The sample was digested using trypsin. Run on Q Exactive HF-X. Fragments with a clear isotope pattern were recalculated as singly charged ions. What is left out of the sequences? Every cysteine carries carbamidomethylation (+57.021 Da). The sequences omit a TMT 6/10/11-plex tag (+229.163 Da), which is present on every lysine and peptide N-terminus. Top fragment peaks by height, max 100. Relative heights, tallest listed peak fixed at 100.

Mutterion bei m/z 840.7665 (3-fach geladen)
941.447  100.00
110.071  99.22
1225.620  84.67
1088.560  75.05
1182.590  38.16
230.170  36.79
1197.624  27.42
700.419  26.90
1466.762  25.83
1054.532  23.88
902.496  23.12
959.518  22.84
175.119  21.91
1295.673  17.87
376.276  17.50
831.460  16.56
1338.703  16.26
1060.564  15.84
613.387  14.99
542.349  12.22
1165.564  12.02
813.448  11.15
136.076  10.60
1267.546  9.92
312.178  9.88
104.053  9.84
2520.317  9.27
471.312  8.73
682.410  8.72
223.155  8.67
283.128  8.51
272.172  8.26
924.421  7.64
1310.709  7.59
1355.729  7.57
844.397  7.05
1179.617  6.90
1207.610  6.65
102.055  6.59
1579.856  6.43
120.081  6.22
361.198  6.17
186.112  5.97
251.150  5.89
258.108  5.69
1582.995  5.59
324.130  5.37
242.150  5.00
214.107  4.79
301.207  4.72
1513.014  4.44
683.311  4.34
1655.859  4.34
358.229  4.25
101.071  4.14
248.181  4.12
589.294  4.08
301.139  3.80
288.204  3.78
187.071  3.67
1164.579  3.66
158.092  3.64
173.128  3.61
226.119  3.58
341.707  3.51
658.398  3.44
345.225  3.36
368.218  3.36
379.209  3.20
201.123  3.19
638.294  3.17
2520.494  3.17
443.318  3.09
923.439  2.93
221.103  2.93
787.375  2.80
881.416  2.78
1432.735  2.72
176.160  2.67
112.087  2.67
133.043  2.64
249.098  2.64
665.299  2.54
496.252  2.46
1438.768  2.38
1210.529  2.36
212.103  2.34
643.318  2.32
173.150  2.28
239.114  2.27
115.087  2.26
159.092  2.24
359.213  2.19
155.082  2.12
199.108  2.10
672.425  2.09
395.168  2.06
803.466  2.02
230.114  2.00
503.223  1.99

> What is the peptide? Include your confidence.
AGLAASMAGEHIQLPGGSFGYTR - 0.99

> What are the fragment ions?
imm. Q (101.071) | imm. E (102.055) | imm. M (104.053) | imm. H (110.071) | imm. R-NH3 (112.087) | imm. F (120.081) | imm. Y (136.076) | internal PG (155.082) | y1-NH3 (158.092) | y1 (175.119) | internal GE (187.071) | internal PGG (212.103) | internal HI-CO (223.155) | internal AAS (230.114) | tag ion (230.170) | internal IQ (242.150) | internal HI (251.150) | internal AGE (258.108) | b1 (301.207) | internal GEH (324.130) | b2 (358.229) | internal HIQ (379.209) | internal AGEH (395.168) | a3 (443.318) | b3 (471.312) | y4 (496.252) | internal PGGSFG (503.223) | b4 (542.349) | b5 (613.387) | y5 (643.318) | a6 (672.425) | b6-H2O (682.410) | b6 (700.419) | y7 (787.375) | a7 (803.466) | b7-H2O (813.448) | b7 (831.460) | y8 (844.397) | b8 (902.496) | y9-H2O (923.439) | y9-NH3 (924.421) | y9 (941.447) | b9 (959.518) | y10 (1054.532) | a10 (1060.564) | b10 (1088.560) | y11-H2O (1164.579) | y11-NH3 (1165.564) | y11 (1182.590) | a11 (1197.624) | b11-H2O (1207.610) | b11 (1225.620) | y12 (1295.673) | a12 (1310.709) | b12 (1338.703) | y13 (1432.735) | a13 (1438.768) | b13 (1466.762) | b14 (1579.856)

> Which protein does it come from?
4-trimethylaminobutyraldehyde dehydrogenase (ALDH9A1, P49189), residues 121 to 143.